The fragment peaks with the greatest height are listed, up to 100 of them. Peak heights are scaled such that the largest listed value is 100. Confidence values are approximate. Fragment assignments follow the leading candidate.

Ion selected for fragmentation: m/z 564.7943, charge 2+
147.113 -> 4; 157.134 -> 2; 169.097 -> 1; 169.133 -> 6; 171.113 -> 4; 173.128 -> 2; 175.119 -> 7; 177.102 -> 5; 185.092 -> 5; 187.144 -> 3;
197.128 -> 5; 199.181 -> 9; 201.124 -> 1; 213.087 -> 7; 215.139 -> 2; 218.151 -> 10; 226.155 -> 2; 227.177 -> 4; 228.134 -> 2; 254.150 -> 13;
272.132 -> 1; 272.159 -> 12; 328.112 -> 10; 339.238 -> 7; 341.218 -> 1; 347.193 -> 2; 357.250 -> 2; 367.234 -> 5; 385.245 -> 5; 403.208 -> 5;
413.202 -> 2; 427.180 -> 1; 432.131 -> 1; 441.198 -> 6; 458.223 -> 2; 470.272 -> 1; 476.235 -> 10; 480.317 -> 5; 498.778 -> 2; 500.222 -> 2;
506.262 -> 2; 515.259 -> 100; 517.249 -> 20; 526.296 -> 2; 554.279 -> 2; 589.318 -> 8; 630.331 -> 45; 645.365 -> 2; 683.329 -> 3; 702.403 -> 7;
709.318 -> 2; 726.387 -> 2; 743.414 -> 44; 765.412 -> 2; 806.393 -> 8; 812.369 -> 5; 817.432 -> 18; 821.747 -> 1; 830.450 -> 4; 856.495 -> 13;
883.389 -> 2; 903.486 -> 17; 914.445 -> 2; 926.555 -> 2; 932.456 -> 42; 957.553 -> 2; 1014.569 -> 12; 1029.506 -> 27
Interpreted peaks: {"147.113": "y1 +K", "218.151": "y2 +A", "347.193": "y3 +E", "476.235": "y4 +E", "589.318": "y5 +L", "702.403": "y6 +L", "817.432": "y7 +D", "932.456": "y8 +D", "1029.506": "y9 +P", "515.259": "y9(2+)", "197.128": "b2 +VP", "427.180": "b4 +DD", "201.124": "y2-17", "458.223": "y4-18", "914.445": "y8-18", "169.133": "a2", "185.092": "int(PD-28)", "199.181": "int(LL-28)", "213.087": "int(PD)", "227.177": "int(LL)", "328.112": "int(PDD)", "441.198": "int(PDDL)", "554.279": "int(PDDLL)"}
Peptide: VPDDLLEEAK
Confidence: confident
Lower-ranked matches: none in contention
PTMs: none; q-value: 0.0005; Protein's organism: Arabidopsis thaliana; Precursor neutral mass: 1127.574 Da; Order not shown by the fragments: none

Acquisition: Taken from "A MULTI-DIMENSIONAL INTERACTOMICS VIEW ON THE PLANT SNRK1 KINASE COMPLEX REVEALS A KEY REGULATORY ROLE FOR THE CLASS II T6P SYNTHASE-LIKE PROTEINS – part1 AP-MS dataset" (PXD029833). The sample under study is from Arabidopsis thaliana. Proteins were proteolysed with trypsin.